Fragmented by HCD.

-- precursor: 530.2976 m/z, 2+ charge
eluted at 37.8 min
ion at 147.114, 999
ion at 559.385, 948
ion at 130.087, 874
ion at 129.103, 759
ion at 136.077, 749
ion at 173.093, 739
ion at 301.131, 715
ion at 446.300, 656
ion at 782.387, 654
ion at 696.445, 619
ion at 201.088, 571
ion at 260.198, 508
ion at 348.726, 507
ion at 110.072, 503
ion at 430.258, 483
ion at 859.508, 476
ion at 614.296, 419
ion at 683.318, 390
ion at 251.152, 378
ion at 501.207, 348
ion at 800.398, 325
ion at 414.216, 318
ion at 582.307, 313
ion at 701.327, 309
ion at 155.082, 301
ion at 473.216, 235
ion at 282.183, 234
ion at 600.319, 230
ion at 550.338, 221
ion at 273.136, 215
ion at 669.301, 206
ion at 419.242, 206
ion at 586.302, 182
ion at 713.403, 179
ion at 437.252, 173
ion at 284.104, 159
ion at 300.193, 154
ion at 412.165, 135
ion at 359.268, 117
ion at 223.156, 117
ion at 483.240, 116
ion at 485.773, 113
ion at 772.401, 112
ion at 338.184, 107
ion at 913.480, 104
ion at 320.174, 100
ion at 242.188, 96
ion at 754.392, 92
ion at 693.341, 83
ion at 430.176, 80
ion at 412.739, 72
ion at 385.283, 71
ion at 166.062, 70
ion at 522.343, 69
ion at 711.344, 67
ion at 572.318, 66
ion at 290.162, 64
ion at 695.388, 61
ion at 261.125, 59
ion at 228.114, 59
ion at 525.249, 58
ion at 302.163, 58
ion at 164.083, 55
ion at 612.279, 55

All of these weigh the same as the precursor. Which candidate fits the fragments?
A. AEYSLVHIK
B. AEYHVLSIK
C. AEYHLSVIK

AEYHLSVIK, candidate C. Matching b and y ions: 9 for A, 11 for B and 15 for C.

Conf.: confident
Ion assignments:
y1 +K	147.114
y2 +I	260.198
y3 +V	359.268
y4 +S	446.300
y5 +L	559.385
y6 +H	696.445
y6^2	348.726
y7 +Y	859.508
y7^2	430.258
b2 +AE	201.088
b4 +YH	501.207
b5 +L	614.296
b6 +S	701.327
b7 +V	800.398
b8 +I	913.480
y1-H2O	129.103
y1-NH3	130.087
y2-H2O	242.188
y8-H2O^2	485.773
b6-H2O	683.318
b7-H2O	782.387
a2	173.093
a4	473.216
a5	586.302
a7	772.401
int. HL-CO	223.156
int. HL	251.152
int. YH-CO	273.136
int. LSV-H2O	282.183
int. LSV	300.193
int. YH	301.131
int. HLS-H2O	320.174
int. HLS	338.184
int. EYH-H2O	412.165
int. YHL	414.216
int. EYH	430.176
int. HLSV	437.252
immonium H	110.072
immonium Y	136.077